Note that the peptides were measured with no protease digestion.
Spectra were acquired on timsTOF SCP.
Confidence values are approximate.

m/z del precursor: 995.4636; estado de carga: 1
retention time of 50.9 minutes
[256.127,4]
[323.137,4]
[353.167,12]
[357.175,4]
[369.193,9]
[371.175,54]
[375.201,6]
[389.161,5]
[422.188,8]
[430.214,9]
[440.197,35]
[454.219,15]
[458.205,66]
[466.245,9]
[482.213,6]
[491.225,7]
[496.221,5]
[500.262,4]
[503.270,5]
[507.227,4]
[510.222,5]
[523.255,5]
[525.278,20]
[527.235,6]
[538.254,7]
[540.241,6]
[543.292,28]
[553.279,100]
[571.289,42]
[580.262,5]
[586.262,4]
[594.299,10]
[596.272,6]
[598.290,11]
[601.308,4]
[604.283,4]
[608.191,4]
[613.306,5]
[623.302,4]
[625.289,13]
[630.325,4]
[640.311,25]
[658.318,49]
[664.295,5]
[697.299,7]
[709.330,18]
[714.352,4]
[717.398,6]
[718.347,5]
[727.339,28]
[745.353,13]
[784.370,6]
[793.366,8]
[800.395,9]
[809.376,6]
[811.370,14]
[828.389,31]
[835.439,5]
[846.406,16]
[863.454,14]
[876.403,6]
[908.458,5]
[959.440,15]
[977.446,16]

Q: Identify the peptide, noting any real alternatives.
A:
- SPWSISSTM, very high

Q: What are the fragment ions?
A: b3+ at 371.175, a4+ at 430.214, b4-H2O+ at 440.197, b4+ at 458.205, y5+ at 538.254, a5+ at 543.292, b5-H2O+ at 553.279, b5+ at 571.289, y6+ at 625.289, a6+ at 630.325, b6-H2O+ at 640.311, b6+ at 658.318, b7-H2O+ at 727.339, b7+ at 745.353, y7-H2O+ at 793.366, y7+ at 811.370, b8-H2O+ at 828.389, b8+ at 846.406, parent-H2O+ at 977.446

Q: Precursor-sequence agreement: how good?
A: The m/z calculates to 995.4503, so the error is +13.4 ppm.

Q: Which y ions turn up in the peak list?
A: y5, y6 and y7.

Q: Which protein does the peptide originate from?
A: Plasminogen activator inhibitor 2 (SERPINB2, P05120), residues 31 to 39.